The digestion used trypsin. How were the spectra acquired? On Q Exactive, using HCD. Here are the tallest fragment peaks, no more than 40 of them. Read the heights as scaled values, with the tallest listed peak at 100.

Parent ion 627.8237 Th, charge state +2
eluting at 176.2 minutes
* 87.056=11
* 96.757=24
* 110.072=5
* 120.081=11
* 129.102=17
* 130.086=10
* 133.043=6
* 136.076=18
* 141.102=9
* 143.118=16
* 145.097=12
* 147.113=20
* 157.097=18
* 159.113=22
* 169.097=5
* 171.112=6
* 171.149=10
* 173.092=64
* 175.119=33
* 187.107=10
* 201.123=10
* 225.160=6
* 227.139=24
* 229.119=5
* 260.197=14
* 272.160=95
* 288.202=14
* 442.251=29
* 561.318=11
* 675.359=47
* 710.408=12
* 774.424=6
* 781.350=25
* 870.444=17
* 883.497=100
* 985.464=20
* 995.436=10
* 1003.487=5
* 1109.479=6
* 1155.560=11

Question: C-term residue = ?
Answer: K = lysine.

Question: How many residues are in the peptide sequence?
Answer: A total of 11 residues.

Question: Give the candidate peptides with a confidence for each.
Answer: VGLDC[+57.0215]STYVLK, almost certain, 99%

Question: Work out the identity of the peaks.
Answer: a2+ at 129.10; y1-NH3+ at 130.09; imm. C(cam) at 133.04; imm. Y at 136.08; y1+ at 147.11; b2+ at 157.10; y2+ at 260.20; y6+ at 710.41; y7+ at 870.44; y8+ at 985.46; b9+ at 995.44; y10+ at 1155.56
Probably mixed in: SVLHNDDVDNVNC[+57.0215]LIR/3 at m/z 628.30, with y1+ at 175.12; b2+ at 187.11; y2+ at 288.20; y4+ at 561.32; y5+ at 675.36; y6+ at 774.42; b7+ at 781.35; b10+ at 1109.48